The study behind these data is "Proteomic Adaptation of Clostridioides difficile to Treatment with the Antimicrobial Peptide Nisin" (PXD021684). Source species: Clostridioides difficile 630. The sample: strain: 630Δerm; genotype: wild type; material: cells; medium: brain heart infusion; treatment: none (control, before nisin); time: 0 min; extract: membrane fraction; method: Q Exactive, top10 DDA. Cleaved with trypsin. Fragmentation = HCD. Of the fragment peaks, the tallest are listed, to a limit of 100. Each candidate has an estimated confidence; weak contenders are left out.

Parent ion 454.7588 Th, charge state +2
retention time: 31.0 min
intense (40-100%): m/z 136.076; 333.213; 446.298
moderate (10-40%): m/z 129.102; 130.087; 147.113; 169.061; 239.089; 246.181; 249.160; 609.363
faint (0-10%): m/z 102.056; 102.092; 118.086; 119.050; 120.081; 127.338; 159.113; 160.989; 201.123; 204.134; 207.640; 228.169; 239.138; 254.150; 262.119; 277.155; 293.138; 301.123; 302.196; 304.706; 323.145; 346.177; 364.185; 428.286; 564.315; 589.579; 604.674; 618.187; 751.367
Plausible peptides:
1. EGLYLSVK, 0.99
Chemical formula: C42H69N9O13
Share of listed intensity explained: 75%
Bonds covered: 5 of 7
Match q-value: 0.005
Protein's organism: Clostridioides difficile
Residues whose order the peaks leave open: E1-L3
Labelled peaks:
Imm-Y	136.08
y4	446.30
y3	333.21
y5	609.36
y1	147.11
y1-H2O	129.10
int. LY-CO	249.16
b2-H2O	169.06
y2	246.18
y1-NH3	130.09
int. YLS	364.19
int. LY	277.16
y4-H2O	428.29
int. LS	201.12
int. YLS-H2O	346.18
a1	102.06
y2-H2O	228.17